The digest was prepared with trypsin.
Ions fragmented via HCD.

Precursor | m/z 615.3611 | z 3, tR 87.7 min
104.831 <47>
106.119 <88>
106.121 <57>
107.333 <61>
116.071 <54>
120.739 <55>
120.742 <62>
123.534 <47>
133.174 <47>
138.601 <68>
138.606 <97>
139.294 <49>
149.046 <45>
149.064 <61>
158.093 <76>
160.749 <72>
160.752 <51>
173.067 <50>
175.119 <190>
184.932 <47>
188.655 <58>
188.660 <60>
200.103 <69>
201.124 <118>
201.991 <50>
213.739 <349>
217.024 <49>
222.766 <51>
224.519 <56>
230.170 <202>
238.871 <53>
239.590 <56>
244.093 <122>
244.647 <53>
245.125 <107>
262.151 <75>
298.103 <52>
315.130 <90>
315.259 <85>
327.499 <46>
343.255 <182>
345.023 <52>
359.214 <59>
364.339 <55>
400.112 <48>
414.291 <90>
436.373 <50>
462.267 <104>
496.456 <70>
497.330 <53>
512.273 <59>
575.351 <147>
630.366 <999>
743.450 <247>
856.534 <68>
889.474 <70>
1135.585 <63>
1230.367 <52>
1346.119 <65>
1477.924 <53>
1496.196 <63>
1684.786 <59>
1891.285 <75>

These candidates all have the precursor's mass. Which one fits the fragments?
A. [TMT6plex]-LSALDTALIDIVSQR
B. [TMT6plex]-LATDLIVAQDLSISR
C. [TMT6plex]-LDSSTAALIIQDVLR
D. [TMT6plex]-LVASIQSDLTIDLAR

Final answer: B, [TMT6plex]-LATDLIVAQDLSISR. Matching the b and y ions to the spectrum gives 2 for A, 10 for B, 5 for C and 2 for D.

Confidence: 0.99
Ion assignments:
175.119,y1
262.151,y2
462.267,y4
575.351,y5
889.474,y8
343.255,b1
414.291,b2
630.366,b4
743.450,b5
856.534,b6
158.093,y1-NH3
245.125,y2-NH3
497.330,b3-H2O
315.259,a1
200.103,int(AQ)
201.124,int(LS)
244.093,int(QD)
315.130,int(AQD)
230.170,intact tag